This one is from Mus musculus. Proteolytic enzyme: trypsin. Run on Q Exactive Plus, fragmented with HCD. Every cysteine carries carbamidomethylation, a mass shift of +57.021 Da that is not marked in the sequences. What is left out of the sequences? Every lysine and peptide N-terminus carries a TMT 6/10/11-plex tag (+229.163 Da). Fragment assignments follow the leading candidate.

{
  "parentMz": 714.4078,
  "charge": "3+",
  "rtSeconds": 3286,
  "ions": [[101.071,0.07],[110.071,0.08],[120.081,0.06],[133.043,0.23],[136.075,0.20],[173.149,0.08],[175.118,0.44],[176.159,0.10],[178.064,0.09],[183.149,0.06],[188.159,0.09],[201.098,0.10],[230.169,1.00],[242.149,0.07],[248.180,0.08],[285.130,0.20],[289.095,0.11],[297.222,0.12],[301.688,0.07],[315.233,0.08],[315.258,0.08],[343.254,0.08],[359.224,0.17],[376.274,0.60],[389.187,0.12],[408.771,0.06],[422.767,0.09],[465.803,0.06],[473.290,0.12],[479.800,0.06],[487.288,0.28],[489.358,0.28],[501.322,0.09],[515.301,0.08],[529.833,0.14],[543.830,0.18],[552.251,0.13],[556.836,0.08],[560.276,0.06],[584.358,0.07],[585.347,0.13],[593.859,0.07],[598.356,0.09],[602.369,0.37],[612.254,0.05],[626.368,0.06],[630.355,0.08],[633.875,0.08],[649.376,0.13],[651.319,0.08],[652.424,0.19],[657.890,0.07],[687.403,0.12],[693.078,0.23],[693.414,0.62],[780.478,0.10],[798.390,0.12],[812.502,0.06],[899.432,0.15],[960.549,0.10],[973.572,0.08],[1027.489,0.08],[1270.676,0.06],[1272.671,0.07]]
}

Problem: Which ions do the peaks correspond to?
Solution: whole tag = 230.169, y(1) = 376.274, b(4)++ = 487.288, y(2) = 489.358, precursor-CH4SO+++ = 693.078, Y immonium = 136.075, y(3) = 652.424, b(5)++ = 543.830, int. LM(+15.99)Q = 389.187, y(4) = 780.478, b(3)++ = 422.767, b(4) = 973.572, Q immonium = 101.071

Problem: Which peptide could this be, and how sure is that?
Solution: KQEELM(+15.99)QQYLK - firm

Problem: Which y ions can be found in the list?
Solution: y1, y2, y3 and y4.

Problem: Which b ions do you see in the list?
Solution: b3, b4 and b5.

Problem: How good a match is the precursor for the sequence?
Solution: With a calculated m/z of 714.4130, the error comes to -7.2 ppm.